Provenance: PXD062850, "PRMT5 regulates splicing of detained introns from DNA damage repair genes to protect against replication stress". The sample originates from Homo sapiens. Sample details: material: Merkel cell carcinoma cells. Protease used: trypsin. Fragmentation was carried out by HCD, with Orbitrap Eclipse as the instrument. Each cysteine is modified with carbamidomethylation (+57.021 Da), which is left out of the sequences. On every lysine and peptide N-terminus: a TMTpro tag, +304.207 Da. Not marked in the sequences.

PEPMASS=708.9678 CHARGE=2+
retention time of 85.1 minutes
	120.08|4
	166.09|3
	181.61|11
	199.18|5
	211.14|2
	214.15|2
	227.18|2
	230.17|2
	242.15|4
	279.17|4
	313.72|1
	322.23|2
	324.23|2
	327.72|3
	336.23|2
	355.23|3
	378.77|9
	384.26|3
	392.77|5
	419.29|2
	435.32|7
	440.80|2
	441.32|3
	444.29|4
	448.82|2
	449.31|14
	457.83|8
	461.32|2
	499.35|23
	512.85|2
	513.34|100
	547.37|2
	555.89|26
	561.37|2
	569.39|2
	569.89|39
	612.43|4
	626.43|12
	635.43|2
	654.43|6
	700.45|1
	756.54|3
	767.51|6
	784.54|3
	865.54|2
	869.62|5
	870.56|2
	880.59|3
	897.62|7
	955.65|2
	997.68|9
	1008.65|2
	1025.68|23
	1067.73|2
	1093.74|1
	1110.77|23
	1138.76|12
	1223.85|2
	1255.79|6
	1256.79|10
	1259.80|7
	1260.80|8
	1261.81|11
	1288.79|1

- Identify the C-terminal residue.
  Phenylalanine, i.e. F.

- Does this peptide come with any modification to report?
  No modifications to list.

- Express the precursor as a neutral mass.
  Evaluating 2 × (m/z − 1.00728) gives 1415.921 Da.

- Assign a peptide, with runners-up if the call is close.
  RPLILQLIF [99%]

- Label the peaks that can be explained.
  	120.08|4 Imm-F
	166.09|3 y1
	181.61|11 n/a
	199.18|5 int(LI-CO)
	211.14|2 int(PL)
	214.15|2 int(LQ-CO)
	227.18|2 int(LI)
	230.17|2 n/a
	242.15|4 int(LQ)
	279.17|4 y2
	313.72|1 n/a
	322.23|2 n/a
	324.23|2 int(PLI)
	327.72|3 n/a
	336.23|2 n/a
	355.23|3 int(ILQ)
	378.77|9 n/a
	384.26|3 b4-NH3(2+)
	392.77|5 b4(2+)
	419.29|2 n/a
	435.32|7 n/a
	440.80|2 b5-NH3(2+)
	441.32|3 n/a
	444.29|4 n/a
	448.82|2 n/a
	449.31|14 b5(2+)
	457.83|8 n/a
	461.32|2 b1
	499.35|23 n/a
	512.85|2 n/a
	513.34|100 b6(2+)
	547.37|2 n/a
	555.89|26 n/a
	561.37|2 b7-NH3(2+)
	569.39|2 n/a
	569.89|39 b7(2+)
	612.43|4 n/a
	626.43|12 b8(2+)
	635.43|2 n/a
	654.43|6 b3-NH3
	700.45|1 precursor-NH3(2+)
	756.54|3 a4
	767.51|6 b4-NH3
	784.54|3 b4
	865.54|2 n/a
	869.62|5 a5
	870.56|2 n/a
	880.59|3 b5-NH3
	897.62|7 b5
	955.65|2 n/a
	997.68|9 a6
	1008.65|2 b6-NH3
	1025.68|23 b6
	1067.73|2 n/a
	1093.74|1 n/a
	1110.77|23 a7
	1138.76|12 b7
	1223.85|2 n/a
	1255.79|6 n/a
	1256.79|10 n/a
	1259.80|7 n/a
	1260.80|8 n/a
	1261.81|11 n/a
	1288.79|1 n/a

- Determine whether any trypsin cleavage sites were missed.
  No missed cleavages.

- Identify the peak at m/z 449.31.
  m/z: 449.31 | Ion: b5(2+) | Description: the first 5 residues (RPLIL), charge 2+

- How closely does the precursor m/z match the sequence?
  m/z (calc) = 708.9667; error = +1.5 ppm.